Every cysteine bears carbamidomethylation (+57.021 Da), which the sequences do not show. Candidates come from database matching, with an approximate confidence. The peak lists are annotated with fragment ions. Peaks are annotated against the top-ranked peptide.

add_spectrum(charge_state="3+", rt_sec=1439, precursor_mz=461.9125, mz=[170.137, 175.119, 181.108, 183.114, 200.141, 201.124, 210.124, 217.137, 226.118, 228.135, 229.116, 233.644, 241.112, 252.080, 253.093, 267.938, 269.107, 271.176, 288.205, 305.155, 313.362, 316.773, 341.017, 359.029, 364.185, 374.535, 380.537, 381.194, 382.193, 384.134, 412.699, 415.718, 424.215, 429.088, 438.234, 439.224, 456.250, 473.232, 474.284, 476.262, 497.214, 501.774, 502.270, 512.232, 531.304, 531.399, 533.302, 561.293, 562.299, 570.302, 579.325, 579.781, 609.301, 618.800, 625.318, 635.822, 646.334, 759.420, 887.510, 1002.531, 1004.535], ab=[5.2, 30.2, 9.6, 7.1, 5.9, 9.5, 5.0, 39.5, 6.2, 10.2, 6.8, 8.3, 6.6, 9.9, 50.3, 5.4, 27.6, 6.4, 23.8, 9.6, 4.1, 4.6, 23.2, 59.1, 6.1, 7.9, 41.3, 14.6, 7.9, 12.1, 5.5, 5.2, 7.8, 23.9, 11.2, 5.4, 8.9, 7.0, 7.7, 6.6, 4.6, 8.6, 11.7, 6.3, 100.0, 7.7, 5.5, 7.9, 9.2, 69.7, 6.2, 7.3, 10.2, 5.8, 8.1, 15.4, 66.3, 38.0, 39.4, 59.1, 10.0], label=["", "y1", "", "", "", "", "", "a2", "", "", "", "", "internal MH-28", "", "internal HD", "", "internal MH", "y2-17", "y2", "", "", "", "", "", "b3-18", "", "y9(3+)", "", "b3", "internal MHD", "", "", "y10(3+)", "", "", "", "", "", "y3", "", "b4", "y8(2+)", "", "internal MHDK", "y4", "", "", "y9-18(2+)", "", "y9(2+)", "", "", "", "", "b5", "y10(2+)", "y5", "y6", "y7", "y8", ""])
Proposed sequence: LMHDKLDGWLR
Estimated confidence: 99%
Formula: C62H98N18O16S | Explained intensity: 66% | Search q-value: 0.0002 | Stretches of unproven order: none

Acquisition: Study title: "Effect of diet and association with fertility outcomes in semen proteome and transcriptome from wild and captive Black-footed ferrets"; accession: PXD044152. The sample under study is from Mustela nigripes. The sample: material: semen (pooled by diet group); method: C18 nanoLC 60 min, Orbitrap Exploris 480, data-dependent acquisition. Peptides were generated by digestion with trypsin.